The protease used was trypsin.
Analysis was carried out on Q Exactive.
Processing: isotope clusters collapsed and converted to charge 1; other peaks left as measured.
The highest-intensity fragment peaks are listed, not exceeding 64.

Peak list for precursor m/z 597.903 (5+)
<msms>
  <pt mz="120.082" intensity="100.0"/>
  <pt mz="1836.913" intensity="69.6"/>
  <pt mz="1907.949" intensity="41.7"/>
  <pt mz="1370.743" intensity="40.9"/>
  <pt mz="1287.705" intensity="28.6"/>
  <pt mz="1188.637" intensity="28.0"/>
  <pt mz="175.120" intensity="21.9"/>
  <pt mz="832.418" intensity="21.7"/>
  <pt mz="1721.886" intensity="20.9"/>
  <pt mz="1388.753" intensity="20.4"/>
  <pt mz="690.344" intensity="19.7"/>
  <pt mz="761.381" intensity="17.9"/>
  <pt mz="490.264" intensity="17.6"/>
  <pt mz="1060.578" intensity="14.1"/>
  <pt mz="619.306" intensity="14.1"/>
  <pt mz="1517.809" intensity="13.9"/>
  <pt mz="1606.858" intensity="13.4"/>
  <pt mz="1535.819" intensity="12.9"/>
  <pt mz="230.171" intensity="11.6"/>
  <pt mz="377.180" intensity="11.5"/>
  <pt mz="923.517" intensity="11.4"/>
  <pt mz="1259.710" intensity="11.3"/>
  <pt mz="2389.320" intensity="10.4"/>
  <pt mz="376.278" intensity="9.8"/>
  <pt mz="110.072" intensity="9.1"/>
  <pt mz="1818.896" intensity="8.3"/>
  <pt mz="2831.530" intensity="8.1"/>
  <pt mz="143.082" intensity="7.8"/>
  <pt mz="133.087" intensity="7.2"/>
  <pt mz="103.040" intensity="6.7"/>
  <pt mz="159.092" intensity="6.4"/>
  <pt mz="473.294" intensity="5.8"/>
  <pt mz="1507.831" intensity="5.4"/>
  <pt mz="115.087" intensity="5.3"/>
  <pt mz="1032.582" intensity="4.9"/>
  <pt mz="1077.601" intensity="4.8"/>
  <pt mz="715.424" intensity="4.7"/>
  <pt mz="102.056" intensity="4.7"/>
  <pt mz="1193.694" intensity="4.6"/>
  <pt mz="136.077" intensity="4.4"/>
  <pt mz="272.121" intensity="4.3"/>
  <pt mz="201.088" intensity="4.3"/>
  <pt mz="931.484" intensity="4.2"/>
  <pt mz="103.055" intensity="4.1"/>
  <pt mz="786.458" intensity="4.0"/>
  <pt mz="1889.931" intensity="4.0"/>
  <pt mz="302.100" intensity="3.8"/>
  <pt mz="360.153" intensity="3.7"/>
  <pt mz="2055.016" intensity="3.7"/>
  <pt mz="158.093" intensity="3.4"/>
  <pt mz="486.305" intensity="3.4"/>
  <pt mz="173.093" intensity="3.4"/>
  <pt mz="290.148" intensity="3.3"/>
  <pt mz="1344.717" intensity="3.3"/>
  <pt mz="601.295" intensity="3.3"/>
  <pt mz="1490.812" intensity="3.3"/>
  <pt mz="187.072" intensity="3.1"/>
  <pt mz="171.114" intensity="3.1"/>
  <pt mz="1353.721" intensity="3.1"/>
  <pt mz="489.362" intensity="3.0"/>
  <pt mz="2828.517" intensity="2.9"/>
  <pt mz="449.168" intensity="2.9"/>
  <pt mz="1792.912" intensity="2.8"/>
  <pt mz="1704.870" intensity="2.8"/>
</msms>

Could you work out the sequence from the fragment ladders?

The precursor ion at m/z 597.903 carries charge 5+, so its neutral mass is 2984.479 Da.

y ladder from the C-terminus, baseline water + proton = 19.018:
y1 175.120: +156.102 = R
y2 290.148: +115.028 = D
y3 377.180: +87.032 = S
y4 490.264: +113.084 = L/I
y5 619.306: +129.042 = E
y6 690.344: +71.038 = A
y7 761.381: +71.037 = A
y8 832.418: +71.037 = A
y9 931.484: +99.066 = V
From the end of the y ladder to the whole peptide (MH+): 2054.00 = a stretch that the mass alone does not identify

b series, read from the N-terminus, starting from a proton (1.007):
b2 473.294: +472.287 = a gap (could be D + K(+229.16), in either order)
b4 715.424: +242.130 = a gap (could be E + L/I, in either order)
b5 786.458: +71.034 = A
b6 923.517: +137.059 = H
b7 1060.578: +137.061 = H
b8 1188.637: +128.059 = Q
b9 1287.705: +99.068 = V
b10 1388.753: +101.048 = T
b11 1535.819: +147.066 = F
b12 1606.858: +71.039 = A
b13 1721.886: +115.028 = D
b14 1836.913: +115.027 = D
b15 1907.949: +71.036 = A
b16 2055.016: +147.067 = F

Result: [472.287 Da][242.130 Da]AHHQVTFADDAFVAAAELSDR, incomplete where a mass is shown. L = Leu or Ile.

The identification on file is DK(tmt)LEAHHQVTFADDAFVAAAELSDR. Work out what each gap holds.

The gap of 472.287 is DK(tmt), calculated 472.285.
The gap of 242.130 is LE, calculated 242.127.
Calculated mass 2984.483 Da; observed 2984.479 Da.

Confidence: firm
Peak annotations: 175.120: y1 +R, 290.148: y2 +D, 377.180: y3 +S, 490.264: y4 +L, 619.306: y5 +E, 690.344: y6 +A, 761.381: y7 +A, 832.418: y8 +A, 931.484: y9 +V, 473.294: b2 +DK(tmt), 715.424: b4 +LE, 786.458: b5 +A, 923.517: b6 +H, 1060.578: b7 +H, 1188.637: b8 +Q, 1287.705: b9 +V, 1388.753: b10 +T, 1535.819: b11 +F, 1606.858: b12 +A, 1721.886: b13 +D, 1836.913: b14 +D, 1907.949: b15 +A, 2055.016: b16 +F, 158.093: y1-NH3, 360.153: y3-NH3, 601.295: y5-H2O, 1370.743: b10-H2O, 1517.809: b11-H2O, 1704.870: b13-NH3, 1818.896: b14-H2O, 1889.931: b15-H2O, 1032.582: a7, 1259.710: a9, 1507.831: a11, 115.087: internal-AA-CO, 143.082: internal-AA, 171.114: internal-VA, 173.093: internal-EA-CO, 187.072: internal-AD, 201.088: internal-EA, 302.100: internal-ADD, 449.168: internal-FADD, 102.056: Imm-E, 110.072: Imm-H, 120.082: Imm-F, 230.171: tag ion